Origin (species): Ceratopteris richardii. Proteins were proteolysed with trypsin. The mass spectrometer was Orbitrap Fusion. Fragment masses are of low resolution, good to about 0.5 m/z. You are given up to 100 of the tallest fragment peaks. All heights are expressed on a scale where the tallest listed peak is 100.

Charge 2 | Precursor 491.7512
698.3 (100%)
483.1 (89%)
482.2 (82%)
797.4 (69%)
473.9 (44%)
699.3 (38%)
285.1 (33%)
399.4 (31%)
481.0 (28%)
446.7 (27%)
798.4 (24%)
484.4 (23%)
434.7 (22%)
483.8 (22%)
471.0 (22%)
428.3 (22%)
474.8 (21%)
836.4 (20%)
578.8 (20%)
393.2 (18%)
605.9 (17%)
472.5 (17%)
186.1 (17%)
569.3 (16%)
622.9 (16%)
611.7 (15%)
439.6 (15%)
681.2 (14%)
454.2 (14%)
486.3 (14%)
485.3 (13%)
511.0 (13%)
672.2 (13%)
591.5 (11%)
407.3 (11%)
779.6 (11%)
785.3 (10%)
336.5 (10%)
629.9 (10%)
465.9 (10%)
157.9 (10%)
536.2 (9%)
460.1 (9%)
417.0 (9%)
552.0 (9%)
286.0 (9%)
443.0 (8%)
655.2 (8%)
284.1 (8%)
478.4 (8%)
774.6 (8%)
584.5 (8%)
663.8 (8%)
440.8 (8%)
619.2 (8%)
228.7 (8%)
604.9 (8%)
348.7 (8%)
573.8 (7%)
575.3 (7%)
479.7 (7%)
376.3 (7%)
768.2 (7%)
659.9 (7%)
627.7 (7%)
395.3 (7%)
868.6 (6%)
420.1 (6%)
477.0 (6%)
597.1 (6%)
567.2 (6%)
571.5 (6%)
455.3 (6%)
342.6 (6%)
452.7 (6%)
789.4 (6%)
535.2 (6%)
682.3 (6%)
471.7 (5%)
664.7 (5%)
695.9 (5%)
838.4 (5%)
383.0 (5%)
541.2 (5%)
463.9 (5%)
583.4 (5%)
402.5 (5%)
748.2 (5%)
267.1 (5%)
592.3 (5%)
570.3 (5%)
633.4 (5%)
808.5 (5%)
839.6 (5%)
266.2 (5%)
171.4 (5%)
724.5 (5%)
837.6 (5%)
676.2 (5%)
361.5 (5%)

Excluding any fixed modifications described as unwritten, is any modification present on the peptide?
No, none.

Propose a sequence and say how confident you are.
NAVEDGIHK (prob. 99%)

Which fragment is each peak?
b(2) 186.1, y(2)-18 266.2, y(2) 284.1, b(3) 285.1, y(7)^2 399.4, y(8)^2 434.7, y(4) 454.2, parent-18^2 483.1, y(5) 569.3, y(5) M+1 570.3, y(6) 698.3, y(7) 797.4, y(7) M+1 798.4, b(8) 836.4

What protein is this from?
adenylate kinase (KP509_13G038800, A0A8T2TKA4), residues 350 to 358.

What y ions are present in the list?
y2, y4, y5, y6, y7 and y8.

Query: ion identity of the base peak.
The ion at m/z 698.3 is y(6), corresponding to the last 6 residues (EDGIHK), charge 1+.